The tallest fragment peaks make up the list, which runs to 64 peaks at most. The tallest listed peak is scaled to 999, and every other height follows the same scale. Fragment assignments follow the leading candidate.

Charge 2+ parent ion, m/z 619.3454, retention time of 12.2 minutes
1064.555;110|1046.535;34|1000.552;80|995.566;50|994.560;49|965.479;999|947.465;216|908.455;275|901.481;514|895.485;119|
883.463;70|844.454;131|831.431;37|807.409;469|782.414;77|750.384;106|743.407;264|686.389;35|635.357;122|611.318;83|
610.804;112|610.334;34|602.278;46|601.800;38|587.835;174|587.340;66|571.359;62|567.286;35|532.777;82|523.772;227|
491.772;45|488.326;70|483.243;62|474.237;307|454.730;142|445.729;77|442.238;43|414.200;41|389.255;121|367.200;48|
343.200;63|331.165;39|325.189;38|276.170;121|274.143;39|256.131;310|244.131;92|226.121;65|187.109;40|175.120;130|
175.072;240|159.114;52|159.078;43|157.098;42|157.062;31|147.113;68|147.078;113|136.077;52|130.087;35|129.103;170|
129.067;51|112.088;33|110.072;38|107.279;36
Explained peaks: {"y1": 147.113, "y3": 367.200, "y8": 782.414, "y9": 895.485, "y10": 994.560, "b2": 244.131, "b3": 343.200, "y1-H2O": 129.103, "y1-NH3": 130.087, "y2-NH3": 187.109, "b2-H2O": 226.121, "b3-H2O": 325.189, "imm(Y)": 136.077, "y10 M+1": 995.566}
Putative peptide: DKVITSGGIYGK
ID confidence: 90%
Modified residues: none
Chemical formula: C55H92N14O18
Intensity explained: 13%
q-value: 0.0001
Protein's organism: Acididesulfobacillus acetoxydans
Order taken from the database: D1-K2, T5-I9, Y10-G11
Probably mixed in: SSVGTGDM[+15.9949]VLTR (2+, m/z 619.81): b2 175.072, y1 175.120, b3 274.143, y2 276.170, b4 331.165, y3 389.255, y4 488.326, y5 635.357, y6 750.384, y7 807.409, y8 908.455, y9 965.479

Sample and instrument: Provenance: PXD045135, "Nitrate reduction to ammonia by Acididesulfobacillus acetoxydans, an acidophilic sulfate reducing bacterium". Derived from Acididesulfobacillus acetoxydans. Sample conditions: strain: DSM 29876; material: cells; medium: anoxic basal medium with glycerol and yeast extract; time: mid-exponential phase; treatment: sulfate as electron acceptor (20 mM sulfate). The digesting enzyme was trypsin. How were the spectra acquired? On Orbitrap Exploris 480, using HCD.